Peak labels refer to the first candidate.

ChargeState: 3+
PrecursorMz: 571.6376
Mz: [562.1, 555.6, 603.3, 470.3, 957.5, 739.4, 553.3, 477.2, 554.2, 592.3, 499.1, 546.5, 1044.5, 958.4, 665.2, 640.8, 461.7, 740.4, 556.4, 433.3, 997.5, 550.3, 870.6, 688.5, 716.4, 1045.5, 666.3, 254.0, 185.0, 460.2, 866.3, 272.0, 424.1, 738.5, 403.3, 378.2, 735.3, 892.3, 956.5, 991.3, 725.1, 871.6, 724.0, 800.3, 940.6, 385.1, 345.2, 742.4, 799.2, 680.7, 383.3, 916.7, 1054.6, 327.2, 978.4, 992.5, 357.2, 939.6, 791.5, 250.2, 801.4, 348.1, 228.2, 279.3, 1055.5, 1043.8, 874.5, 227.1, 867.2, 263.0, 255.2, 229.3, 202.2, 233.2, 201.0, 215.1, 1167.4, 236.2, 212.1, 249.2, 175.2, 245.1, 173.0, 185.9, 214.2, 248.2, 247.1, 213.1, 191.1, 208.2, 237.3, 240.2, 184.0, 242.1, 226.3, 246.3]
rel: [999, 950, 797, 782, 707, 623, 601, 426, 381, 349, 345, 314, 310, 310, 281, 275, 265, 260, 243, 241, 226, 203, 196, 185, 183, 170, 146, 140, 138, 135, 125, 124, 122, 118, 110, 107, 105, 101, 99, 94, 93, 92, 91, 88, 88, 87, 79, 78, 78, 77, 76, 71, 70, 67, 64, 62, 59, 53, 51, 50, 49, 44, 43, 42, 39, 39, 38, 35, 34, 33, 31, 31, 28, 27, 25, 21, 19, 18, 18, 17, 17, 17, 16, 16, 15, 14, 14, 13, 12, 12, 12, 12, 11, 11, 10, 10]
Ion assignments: 555.6: b9++, 603.3: y7, 499.1: b8++, 546.5: y6, 640.8: b11++, 433.3: y5, 997.5: b8, 716.4: y8, 424.1: y9++, 735.3: b6, 279.3: y3
Candidate peptides:
1) K[Label:2H(4)]DC[Carbamidomethyl]EVVMMIGLPGAGK[Label:2H(4)] (confidence 0.98)
Modifications: a SILAC label on K1, carbamidomethylation on C3 and a SILAC label on K16
Molecular formula: C72H117[2H]8N19O22S3
Intensity explained: 25%
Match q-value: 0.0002
Organism: Homo sapiens
Precursor neutral mass: 1711.891 Da
Order not shown by the fragments: K1-V6, P12-G13, A14-K16

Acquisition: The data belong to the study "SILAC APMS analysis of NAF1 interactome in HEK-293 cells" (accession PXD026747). Organism of origin: Homo sapiens. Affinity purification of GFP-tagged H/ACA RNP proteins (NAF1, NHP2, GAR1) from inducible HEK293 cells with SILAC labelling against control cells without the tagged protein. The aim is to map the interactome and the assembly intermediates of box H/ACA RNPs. Conditions of this sample: strain: Flp-In T-REx 293; material: cells; time: 3 h induction. Digested with trypsin. The measurements were made on LTQ Orbitrap Elite. Fragments were measured at unit resolution, so match them within 0.5 m/z.